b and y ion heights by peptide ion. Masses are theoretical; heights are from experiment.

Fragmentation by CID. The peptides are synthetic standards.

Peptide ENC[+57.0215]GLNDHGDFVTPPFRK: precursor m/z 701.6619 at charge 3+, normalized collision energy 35
{244.093, 0.02} [b2]
{274.171, 0.02} [y4++]
{303.214, 0.02} [y2]
{322.698, 0.29} [y5++]
{373.221, 0.20} [y6++]
{404.123, 0.03} [b3]
{422.756, 0.02} [y7++]
{450.282, 0.01} [y3]
{461.145, 0.01} [b4]
{470.683, 0.01} [b8++]
{496.290, 0.22} [y8++]
{499.193, 0.01} [b9++]
{547.335, 0.21} [y4]
{553.803, 0.01} [y9++]
{574.229, 0.05} [b5]
{582.314, 0.03} [y10++]
{644.388, 1.00} [y5]
{650.844, 0.19} [y11++]
{679.775, 0.07} [b12++]
{688.272, 0.01} [b6]
{708.357, 0.01} [y12++]
{730.299, 0.10} [b13++]
{745.436, 0.52} [y6]
{765.378, 0.31} [y13++]
{778.825, 0.01} [b14++]
{803.299, 0.01} [b7]
{821.920, 0.09} [y14++]
{827.352, 0.01} [b15++]
{844.504, 0.06} [y7]
{850.431, 0.42} [y15++]
{900.886, 0.01} [b16++]
{930.446, 0.15} [y16++]
{940.358, 0.02} [b8]
{978.937, 0.02} [b17++]
{991.572, 0.03} [y8]
{997.379, 0.01} [b9]
{1106.599, 0.01} [y9]
{1112.406, 0.05} [b10]
{1163.621, 0.01} [y10]
{1259.475, 0.01} [b11]
{1300.680, 0.01} [y11]
{1358.543, 0.02} [b12]
{1459.591, 0.02} [b13]

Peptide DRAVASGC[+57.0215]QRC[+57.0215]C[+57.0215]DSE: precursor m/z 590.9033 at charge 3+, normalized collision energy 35
{172.090, 0.01} [b3++]
{221.624, 0.01} [b4++]
{235.092, 0.13} [y2]
{257.143, 0.01} [b5++]
{272.135, 0.01} [b2]
{300.659, 0.01} [b6++]
{329.169, 0.01} [b7++]
{343.172, 0.01} [b3]
{350.119, 0.05} [y3]
{442.241, 0.08} [b4]
{473.214, 0.06} [b9++]
{477.674, 0.02} [y7++]
{510.150, 0.07} [y4]
{513.278, 0.17} [b5]
{557.689, 0.03} [y8++]
{586.200, 0.01} [y9++]
{600.310, 0.07} [b6]
{629.716, 0.06} [y10++]
{631.280, 0.27} [b11++]
{657.331, 0.08} [b7]
{670.181, 0.14} [y5]
{711.295, 0.48} [b12++]
{714.769, 0.01} [y12++]
{750.287, 0.01} [y13++]
{768.809, 0.82} [b13++]
{812.325, 1.00} [b14++]
{817.362, 0.03} [b8]
{826.282, 0.07} [y6]
{828.338, 0.01} [y14++]
{945.421, 0.01} [b9]
{954.340, 0.04} [y7]
{1101.522, 0.01} [b10]
{1114.371, 0.01} [y8]
{1171.392, 0.01} [y9]
{1258.425, 0.01} [y10]
{1261.552, 0.01} [b11]
{1329.462, 0.01} [y11]

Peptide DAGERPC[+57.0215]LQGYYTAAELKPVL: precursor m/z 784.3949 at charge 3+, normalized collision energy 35
{231.170, 0.01} [y2]
{244.093, 0.01} [b3]
{265.122, 0.01} [b5++]
{285.205, 0.01} [y5++]
{328.223, 0.15} [y3]
{373.135, 0.01} [b4]
{385.245, 0.01} [y7++]
{420.763, 0.01} [y8++]
{450.206, 0.01} [b8++]
{456.318, 0.11} [y4]
{471.287, 0.01} [y9++]
{514.235, 0.03} [b9++]
{529.237, 0.02} [b5]
{552.819, 0.01} [y10++]
{569.402, 0.06} [y5]
{624.277, 0.07} [b11++]
{634.350, 0.02} [y11++]
{698.445, 0.06} [y6]
{705.809, 0.09} [b12++]
{726.890, 0.05} [y13++]
{756.333, 0.12} [b13++]
{769.482, 0.13} [y7]
{786.320, 0.01} [b7]
{791.851, 0.02} [b14++]
{827.370, 0.11} [b15++]
{840.519, 0.45} [y8]
{863.448, 0.01} [y15++]
{891.891, 0.25} [b16++]
{899.404, 0.02} [b8]
{911.974, 0.02} [y16++]
{941.567, 0.12} [y9]
{948.433, 0.65} [b17++]
{990.025, 0.07} [y17++]
{1012.481, 1.00} [b18++]
{1027.463, 0.02} [b9]
{1054.546, 0.03} [y18++]
{1084.484, 0.01} [b10]
{1104.630, 0.04} [y10]
{1110.541, 0.29} [b20++]
{1118.575, 0.01} [y20++]
{1247.547, 0.02} [b11]
{1267.693, 0.01} [y11]
{1324.715, 0.01} [y12]
{1410.611, 0.01} [b12]
{1452.773, 0.02} [y13]
{1582.695, 0.01} [b14]
{1653.733, 0.01} [b15]
{1782.775, 0.01} [b16]

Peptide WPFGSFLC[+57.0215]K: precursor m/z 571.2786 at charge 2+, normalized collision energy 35
{284.139, 0.16} [b2]
{284.152, 0.16} [y4++]
{307.143, 0.10} [y2]
{356.178, 0.01} [y6++]
{420.228, 0.10} [y3]
{431.208, 0.14} [b3]
{478.239, 1.00} [y8++]
{488.229, 0.18} [b4]
{567.296, 0.01} [y4]
{575.261, 0.01} [b5]
{654.328, 0.06} [y5]
{711.349, 0.56} [y6]
{722.330, 0.04} [b6]
{835.414, 0.03} [b7]
{858.418, 0.71} [y7]
{955.471, 0.43} [y8]
{995.444, 0.05} [b8]

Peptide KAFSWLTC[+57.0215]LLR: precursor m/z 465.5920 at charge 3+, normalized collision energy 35
{175.119, 0.10} [y1]
{200.139, 0.02} [b2]
{201.147, 0.02} [y3++]
{217.624, 0.01} [b4++]
{281.163, 0.22} [y4++]
{288.203, 0.34} [y2]
{310.663, 0.07} [b5++]
{331.686, 0.78} [y5++]
{347.208, 0.04} [b3]
{367.205, 0.46} [b6++]
{388.228, 0.25} [y6++]
{401.287, 0.38} [y3]
{417.729, 0.70} [b7++]
{434.240, 0.05} [b4]
{481.268, 0.03} [y7++]
{497.744, 0.19} [b8++]
{524.784, 0.05} [y8++]
{554.286, 0.32} [b9++]
{561.318, 0.82} [y4]
{598.318, 0.02} [y9++]
{610.828, 0.22} [b10++]
{620.319, 0.41} [b5]
{633.837, 0.03} [y10++]
{662.365, 1.00} [y5]
{733.403, 0.52} [b6]
{775.449, 0.04} [y6]
{834.451, 0.14} [b7]
{961.529, 0.01} [y7]
{994.482, 0.01} [b8]
{1107.566, 0.01} [b9]

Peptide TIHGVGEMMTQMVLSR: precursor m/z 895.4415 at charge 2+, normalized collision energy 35
{262.151, 0.02} [y2]
{352.198, 0.15} [b3]
{375.235, 0.11} [y3]
{409.219, 0.10} [b4]
{474.303, 0.08} [y4]
{483.249, 0.01} [y8++]
{508.288, 0.21} [b5]
{529.244, 0.01} [b10++]
{565.309, 0.07} [b6]
{593.273, 0.01} [b11++]
{605.344, 0.12} [y5]
{613.291, 0.01} [y10++]
{641.801, 0.01} [y11++]
{694.352, 0.18} [b7]
{708.328, 0.01} [b13++]
{719.846, 0.02} [y13++]
{733.403, 0.11} [y6]
{764.870, 0.01} [b14++]
{808.386, 0.01} [b15++]
{825.392, 0.15} [b8]
{834.450, 0.21} [y7]
{956.433, 0.12} [b9]
{965.491, 0.25} [y8]
{1057.480, 0.05} [b10]
{1096.531, 0.34} [y9]
{1185.539, 0.07} [b11]
{1225.574, 0.17} [y10]
{1282.595, 1.00} [y11]
{1316.580, 0.07} [b12]
{1381.664, 0.19} [y12]
{1415.648, 0.19} [b13]
{1438.685, 0.69} [y13]
{1528.732, 0.09} [b14]
{1575.744, 0.04} [y14]
{1615.764, 0.03} [b15]
{1688.828, 0.01} [y15]

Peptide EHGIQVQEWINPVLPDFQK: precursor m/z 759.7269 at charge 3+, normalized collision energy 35
{219.111, 0.01} [b4++]
{267.109, 0.01} [b2]
{275.171, 0.01} [y2]
{283.140, 0.01} [b5++]
{317.663, 0.02} [y5++]
{324.130, 0.02} [b3]
{374.205, 0.02} [y6++]
{396.704, 0.01} [b7++]
{422.240, 0.04} [y3]
{437.214, 0.02} [b4]
{461.225, 0.02} [b8++]
{472.266, 0.47} [y8++]
{529.287, 0.32} [y9++]
{537.267, 0.04} [y4]
{554.265, 0.35} [b9++]
{565.273, 0.05} [b5]
{585.830, 0.04} [y10++]
{610.807, 0.52} [b10++]
{634.320, 0.91} [y5]
{664.341, 0.10} [b6]
{667.828, 0.80} [b11++]
{678.869, 0.10} [y11++]
{716.354, 0.18} [b12++]
{743.390, 0.11} [y12++]
{747.404, 0.35} [y6]
{765.889, 0.11} [b13++]
{792.400, 0.09} [b7]
{807.420, 0.05} [y13++]
{822.431, 0.72} [b14++]
{846.472, 0.13} [y7]
{856.954, 0.02} [y14++]
{870.957, 0.02} [b15++]
{920.983, 0.02} [y15++]
{921.442, 0.12} [b8]
{928.471, 0.05} [b16++]
{943.525, 1.00} [y8]
{977.525, 0.02} [y16++]
{1002.005, 0.08} [b17++]
{1057.568, 0.61} [y9]
{1066.034, 0.04} [b18++]
{1074.565, 0.03} [y18++]
{1107.522, 0.19} [b9]
{1170.652, 0.07} [y10]
{1220.606, 0.24} [b10]
{1334.649, 0.14} [b11]
{1356.731, 0.01} [y11]
{1485.774, 0.01} [y12]
{1530.770, 0.01} [b13]
{1643.854, 0.01} [b14]